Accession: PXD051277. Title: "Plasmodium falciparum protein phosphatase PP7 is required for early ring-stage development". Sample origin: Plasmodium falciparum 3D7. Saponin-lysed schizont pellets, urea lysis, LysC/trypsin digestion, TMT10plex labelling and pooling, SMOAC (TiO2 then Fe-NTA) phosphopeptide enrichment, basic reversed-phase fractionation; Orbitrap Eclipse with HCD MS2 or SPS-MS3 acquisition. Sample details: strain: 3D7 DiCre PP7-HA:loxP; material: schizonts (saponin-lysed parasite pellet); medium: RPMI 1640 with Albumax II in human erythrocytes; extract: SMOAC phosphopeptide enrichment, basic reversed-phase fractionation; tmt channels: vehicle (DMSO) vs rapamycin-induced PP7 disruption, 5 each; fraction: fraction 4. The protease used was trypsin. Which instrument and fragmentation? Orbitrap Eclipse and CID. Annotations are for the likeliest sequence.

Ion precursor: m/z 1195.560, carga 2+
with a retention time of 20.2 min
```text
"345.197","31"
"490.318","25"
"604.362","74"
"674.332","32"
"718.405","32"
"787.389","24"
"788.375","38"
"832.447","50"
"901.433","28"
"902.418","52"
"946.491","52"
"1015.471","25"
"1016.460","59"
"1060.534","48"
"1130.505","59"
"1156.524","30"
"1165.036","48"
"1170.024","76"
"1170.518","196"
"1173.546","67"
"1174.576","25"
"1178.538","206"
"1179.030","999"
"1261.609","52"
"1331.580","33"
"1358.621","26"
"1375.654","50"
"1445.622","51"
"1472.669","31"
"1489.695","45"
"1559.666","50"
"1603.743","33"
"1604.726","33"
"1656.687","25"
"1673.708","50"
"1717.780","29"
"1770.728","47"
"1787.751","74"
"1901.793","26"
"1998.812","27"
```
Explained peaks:
490.318 → y2
604.362 → y3
718.405 → y4
787.389 → b5
832.447 → y5
901.433 → b6
946.491 → y6
1015.471 → b7
1060.534 → y7
1174.576 → y8
1261.609 → y9
1358.621 → y10-NH3
1375.654 → y10
1472.669 → y11-NH3
1489.695 → y11
1603.743 → y12
1717.780 → y13
Leading candidate: [TMT6plex]-NNTNNNNNSNNNNNNNK[TMT6plex]
Estimated probability: 99%
Mods: a TMT 6/10/11-plex tag on the N-terminus and a TMT 6/10/11-plex tag on K17
Elemental formula: C85[13C]8H150N34[15N]2O38
Explained intensity: 22%
Cleavages seen: 12 of 16
Protein: Translation initiation factor eIF2B subunit beta (PF3D7_1250600, Q8I4S8)
Location: 32-48
Organism: Plasmodium falciparum
Measured neutral mass: 2389.105 Da
Residues whose order the peaks leave open: N1-N4, N16-K17